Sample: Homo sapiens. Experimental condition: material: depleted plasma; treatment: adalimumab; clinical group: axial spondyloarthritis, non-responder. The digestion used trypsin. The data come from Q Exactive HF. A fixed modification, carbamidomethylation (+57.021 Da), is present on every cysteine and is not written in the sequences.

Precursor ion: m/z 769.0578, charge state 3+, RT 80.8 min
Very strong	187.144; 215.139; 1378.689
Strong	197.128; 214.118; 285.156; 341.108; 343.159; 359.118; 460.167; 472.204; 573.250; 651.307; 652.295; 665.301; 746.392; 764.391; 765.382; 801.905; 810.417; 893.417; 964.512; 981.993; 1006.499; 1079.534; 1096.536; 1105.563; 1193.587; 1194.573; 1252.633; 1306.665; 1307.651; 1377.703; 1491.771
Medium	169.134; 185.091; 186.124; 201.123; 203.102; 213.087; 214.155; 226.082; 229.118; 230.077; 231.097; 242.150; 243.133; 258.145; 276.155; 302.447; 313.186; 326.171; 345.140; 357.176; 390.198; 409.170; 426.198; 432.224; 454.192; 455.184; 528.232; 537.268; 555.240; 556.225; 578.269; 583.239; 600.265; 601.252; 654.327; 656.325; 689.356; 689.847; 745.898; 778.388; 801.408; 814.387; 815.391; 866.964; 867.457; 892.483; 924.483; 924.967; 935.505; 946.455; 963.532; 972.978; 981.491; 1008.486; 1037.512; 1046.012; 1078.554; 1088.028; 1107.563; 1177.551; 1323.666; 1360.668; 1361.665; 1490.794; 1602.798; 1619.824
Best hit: ITENDIQIALDDAKIN(+0.98)FNEK (confidence 60%)
Identified fragments:
y12+ 1378.69
a2+ 187.14
b2+ 215.14
b2-H2O+ 197.13
y11+ 1307.65
y10+ 1194.57
b18-H2O++ 1006.50
y13+ 1491.77
y14++ 810.42
y17++ M+1 981.99
TEND internal 460.17
y6+ 765.38
y5+ 652.30
y8+ 964.51
y19++ 1096.54
y9+ 1079.53
END internal 359.12
y13++ 746.39
y14-NH3++ 801.91
NDI internal 343.16
b5+ 573.25
END-H2O internal 341.11
ENDI internal 472.20
y4+ 537.27
y12++ 689.85
y14+ 1619.82
TE-CO internal 203.10
y18++ 1046.01
TE internal 231.10
b3-H2O+ 326.17
y17++ 981.49
y16++ 924.48
y15++ 866.96
y18-NH3++ 1037.51
IQ internal 242.15
ND internal 230.08
b5-NH3+ 556.23
y12-NH3+ 1361.67
y14-NH3+ 1602.80
b5-H2O+ 555.24
y12-H2O+ 1360.67
TEN internal 345.14
y14-H2O++ 801.41
y2+ 276.16
DI-CO internal 201.12
y3+ 390.20
y11++ 654.33
y2-H2O+ 258.15
y10-NH3+ 1177.55
y19-NH3++ 1088.03
b7+ 814.39
y17-NH3++ 972.98
TE-H2O internal 213.09
DI internal 229.12
IQ-CO internal 214.16
QIA internal 313.19
DIQ internal 357.18